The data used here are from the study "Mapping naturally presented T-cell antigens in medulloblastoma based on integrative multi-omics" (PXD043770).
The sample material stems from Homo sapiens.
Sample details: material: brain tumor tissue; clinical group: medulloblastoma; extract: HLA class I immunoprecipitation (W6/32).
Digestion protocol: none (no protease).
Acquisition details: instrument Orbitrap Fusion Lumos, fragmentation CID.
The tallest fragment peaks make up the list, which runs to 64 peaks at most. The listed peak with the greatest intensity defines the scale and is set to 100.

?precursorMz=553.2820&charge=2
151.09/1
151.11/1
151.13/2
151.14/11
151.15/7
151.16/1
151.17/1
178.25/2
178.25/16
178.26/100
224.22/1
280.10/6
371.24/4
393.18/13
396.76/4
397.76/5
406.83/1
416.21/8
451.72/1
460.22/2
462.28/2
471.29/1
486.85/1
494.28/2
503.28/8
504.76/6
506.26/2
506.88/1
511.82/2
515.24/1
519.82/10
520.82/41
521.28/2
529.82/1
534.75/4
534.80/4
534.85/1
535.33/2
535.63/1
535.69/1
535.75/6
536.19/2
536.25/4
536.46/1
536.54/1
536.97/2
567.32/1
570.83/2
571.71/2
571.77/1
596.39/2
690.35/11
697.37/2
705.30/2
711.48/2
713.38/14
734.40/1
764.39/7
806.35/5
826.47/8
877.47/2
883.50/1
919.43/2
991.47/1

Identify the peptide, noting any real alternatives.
{"AKTDPSILGGM(ox)": "near certain, 99%"}

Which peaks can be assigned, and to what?
| m/z | ion |
|---|---|
| 713.38 | b7+ |
| 393.18 | y4+ |
| 690.35 | y7+ |
| 826.47 | b8+ |
| 416.21 | b4+ |
| 280.10 | y3+ |
| 521.28 | prec-CH4SO++ |
| 506.26 | y5+ |